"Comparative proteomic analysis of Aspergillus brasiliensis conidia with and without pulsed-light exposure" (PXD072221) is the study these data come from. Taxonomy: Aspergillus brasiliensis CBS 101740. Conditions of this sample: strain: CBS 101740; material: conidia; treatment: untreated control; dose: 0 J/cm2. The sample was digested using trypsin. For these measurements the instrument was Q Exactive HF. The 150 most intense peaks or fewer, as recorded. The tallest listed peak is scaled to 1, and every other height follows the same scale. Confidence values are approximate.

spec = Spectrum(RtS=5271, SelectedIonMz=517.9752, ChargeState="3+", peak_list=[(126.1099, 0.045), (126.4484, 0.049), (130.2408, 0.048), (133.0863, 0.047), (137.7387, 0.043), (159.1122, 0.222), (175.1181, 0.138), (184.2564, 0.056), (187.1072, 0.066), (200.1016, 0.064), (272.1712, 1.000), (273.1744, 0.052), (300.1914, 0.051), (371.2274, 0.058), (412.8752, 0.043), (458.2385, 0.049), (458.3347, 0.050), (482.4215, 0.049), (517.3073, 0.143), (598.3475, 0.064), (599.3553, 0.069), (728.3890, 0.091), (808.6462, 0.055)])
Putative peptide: SVLAQVLIEIVDPR (99%)
Modified residues: none
Theoretical neutral mass: 1550.9032 Da
Bonds covered: 8 of 13
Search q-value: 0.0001
Source protein: Nuclear pore complex protein (ASPBRDRAFT_149704, A0A1L9UQ88)
Labelled peaks: 175.1181 (y1), 272.1712 (y2), 599.3553 (y5), 728.3890 (y6), 187.1072 (b2), 300.1914 (b3), 371.2274 (b4), 598.3475 (b6), 159.1122 (a2), 200.1016 (internal AQ), 273.1744 (y2 M+1)